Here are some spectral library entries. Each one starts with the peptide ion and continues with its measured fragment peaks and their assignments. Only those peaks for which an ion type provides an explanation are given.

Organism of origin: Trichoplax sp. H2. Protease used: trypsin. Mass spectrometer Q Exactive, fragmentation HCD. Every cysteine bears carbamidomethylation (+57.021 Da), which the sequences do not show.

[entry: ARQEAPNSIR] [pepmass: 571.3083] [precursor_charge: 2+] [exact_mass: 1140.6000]
m/z | Rel. Int. [%] | label
86.097 | 22 | immonium L/I
101.071 | 4 | immonium Q
158.092 | 9 | y1-NH3
175.119 | 100 | y1
211.119 | 27 | b2-NH3
228.146 | 16 | b2
485.246 | 16 | b4
586.331 | 16 | y5
657.368 | 17 | y6
786.408 | 9 | y7
914.457 | 8 | y8
939.494 | 5 | a9
967.493 | 8 | b9
Match confidence: almost certain